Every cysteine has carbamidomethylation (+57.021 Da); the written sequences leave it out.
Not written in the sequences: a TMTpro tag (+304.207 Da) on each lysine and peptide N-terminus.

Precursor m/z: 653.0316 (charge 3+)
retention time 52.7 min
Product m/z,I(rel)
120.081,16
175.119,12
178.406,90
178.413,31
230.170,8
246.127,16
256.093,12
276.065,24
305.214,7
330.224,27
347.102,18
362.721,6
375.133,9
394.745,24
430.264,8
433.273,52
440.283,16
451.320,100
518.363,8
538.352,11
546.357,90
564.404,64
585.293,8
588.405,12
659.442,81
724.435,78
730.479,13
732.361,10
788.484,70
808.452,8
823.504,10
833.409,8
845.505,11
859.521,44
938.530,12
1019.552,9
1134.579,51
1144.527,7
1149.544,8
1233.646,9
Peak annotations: 451.320 y1 +K, 564.404 y2 +L, 724.435 y3 +C, 362.721 y3^2, 823.504 y4 +V, 938.530 y5 +D, 433.273 b1 +Q, 546.357 b2 +I, 659.442 b3 +I, 788.484 b4 +E, 859.521 b5 +A, 1019.552 b6 +C, 1134.579 b7 +D, 1233.646 b8 +V, 518.363 a2, 276.065 CD internal, 347.102 ACD internal, 375.133 CDV internal, 305.214 intact tag
Hits:
1) QIIEACDVCLK: 99%
Chemical formula: C72[13C]14H147N17[15N]4O25S2; Bonds covered: 10 of 10; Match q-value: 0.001; From protein: Eukaryotic translation initiation factor 3 subunit M (EIF3M, Q7L2H7); Location: 44-54; Taxon: Homo sapiens; Residues the ladder does not order: none

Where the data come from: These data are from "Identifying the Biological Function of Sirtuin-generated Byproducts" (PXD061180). The sample was obtained from Homo sapiens. Sample conditions: strain: HCT116; material: cell lysate; extract: soluble fraction after 48-58 °C heat gradient; multiplexed treatments: water control, O-acetyl-ADP-ribose, ADP-ribose, nicotinamide, NAD, AMP (1 mM each). Digested with trypsin. Run on Orbitrap Fusion Lumos, fragmented with HCD.